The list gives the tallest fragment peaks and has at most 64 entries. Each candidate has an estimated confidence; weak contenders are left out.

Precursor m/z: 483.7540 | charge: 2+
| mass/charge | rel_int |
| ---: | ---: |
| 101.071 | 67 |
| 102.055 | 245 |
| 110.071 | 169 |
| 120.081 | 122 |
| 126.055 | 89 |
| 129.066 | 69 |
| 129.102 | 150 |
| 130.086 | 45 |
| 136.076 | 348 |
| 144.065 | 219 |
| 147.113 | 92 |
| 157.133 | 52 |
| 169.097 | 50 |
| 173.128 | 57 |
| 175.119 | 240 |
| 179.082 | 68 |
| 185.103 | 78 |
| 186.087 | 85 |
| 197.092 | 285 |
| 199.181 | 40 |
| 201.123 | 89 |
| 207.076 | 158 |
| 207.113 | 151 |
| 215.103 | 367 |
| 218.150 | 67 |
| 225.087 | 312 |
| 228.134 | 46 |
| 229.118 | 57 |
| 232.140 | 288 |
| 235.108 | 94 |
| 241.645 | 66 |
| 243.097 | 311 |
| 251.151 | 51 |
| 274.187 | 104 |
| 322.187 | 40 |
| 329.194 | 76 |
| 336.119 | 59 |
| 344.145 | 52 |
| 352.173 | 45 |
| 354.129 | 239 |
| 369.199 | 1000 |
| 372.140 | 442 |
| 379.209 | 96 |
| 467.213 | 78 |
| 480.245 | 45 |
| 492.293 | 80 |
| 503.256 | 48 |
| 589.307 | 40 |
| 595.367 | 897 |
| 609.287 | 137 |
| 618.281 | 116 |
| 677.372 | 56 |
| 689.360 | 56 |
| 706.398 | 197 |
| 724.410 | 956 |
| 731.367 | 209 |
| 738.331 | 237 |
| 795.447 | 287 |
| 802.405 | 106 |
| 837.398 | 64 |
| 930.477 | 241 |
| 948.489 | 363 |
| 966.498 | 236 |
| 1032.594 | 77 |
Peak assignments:
175.119	y1 +R
232.140	y2 +G
369.199	y3 +H
241.645	y4 2+ +I
595.367	y5 +L
724.410	y6 +E
795.447	y7 +A
243.097	b2 +[Acetyl]-EA
372.140	b3 +E
352.173	y3-NH3
706.398	y6-H2O
225.087	b2-H2O
354.129	b3-H2O
467.213	b4-H2O
144.065	a1
215.103	a2
344.145	a3
966.498	precursor
251.151	internal-IH
102.055	Imm-E
110.071	Imm-H
Leading candidate: [Acetyl]-EAELIHGR
Chance of being right: 85%
PTMs: acetylation on the N-terminus | Chemical formula: C41H67N13O14 | Calculated mass: 965.4930 Da | Precursor mass error: +0.4 ppm | Backbone bonds with an ion: 7 of 7 | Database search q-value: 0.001 | Precursor neutral mass: 965.493 Da

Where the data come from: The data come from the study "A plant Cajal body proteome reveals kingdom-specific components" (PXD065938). The sample derives from Nicotiana benthamiana. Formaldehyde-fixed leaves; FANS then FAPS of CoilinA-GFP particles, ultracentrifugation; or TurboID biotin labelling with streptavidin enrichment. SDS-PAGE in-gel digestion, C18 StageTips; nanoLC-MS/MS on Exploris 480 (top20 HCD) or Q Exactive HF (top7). Proteolytic enzyme: trypsin. Processing: isotope clusters collapsed and converted to charge 1; other peaks left as measured.